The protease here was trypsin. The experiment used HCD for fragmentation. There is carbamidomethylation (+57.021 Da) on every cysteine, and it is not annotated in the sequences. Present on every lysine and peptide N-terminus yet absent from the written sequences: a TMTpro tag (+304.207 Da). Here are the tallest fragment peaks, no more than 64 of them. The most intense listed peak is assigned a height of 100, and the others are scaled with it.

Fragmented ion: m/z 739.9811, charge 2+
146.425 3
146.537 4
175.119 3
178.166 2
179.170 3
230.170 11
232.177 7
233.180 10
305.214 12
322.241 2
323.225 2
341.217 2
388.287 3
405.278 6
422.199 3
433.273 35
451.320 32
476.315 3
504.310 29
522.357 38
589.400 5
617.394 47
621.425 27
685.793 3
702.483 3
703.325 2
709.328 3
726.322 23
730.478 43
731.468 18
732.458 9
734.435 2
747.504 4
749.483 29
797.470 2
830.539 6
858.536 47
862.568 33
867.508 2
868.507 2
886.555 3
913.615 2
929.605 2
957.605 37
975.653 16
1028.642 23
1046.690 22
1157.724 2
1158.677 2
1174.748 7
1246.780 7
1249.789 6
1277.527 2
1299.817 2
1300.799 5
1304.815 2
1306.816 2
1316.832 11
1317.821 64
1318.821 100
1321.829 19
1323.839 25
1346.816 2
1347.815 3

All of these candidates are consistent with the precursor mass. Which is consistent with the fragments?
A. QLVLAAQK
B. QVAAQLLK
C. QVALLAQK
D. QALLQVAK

QALLQVAK, option D. Matched b and y ions stand at 4 for A, 4 for B, 4 for C and 14 for D.

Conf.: near certain
Peaks accounted for: y1 = 451.32; y2 = 522.36; y3 = 621.43; y4 = 749.48; y5 = 862.57; y6 = 975.65; y7 = 1046.69; b1 = 433.27; b2 = 504.31; b3 = 617.39; b4 = 730.48; b5 = 858.54; b6 = 957.61; b7 = 1028.64; y4-NH3 = 732.46; a1 = 405.28; a2 = 476.32; a3 = 589.40; a4 = 702.48; a5 = 830.54; a6 = 929.61; prec-NH3++ = 731.47; int LQV = 341.22; intact tag = 305.21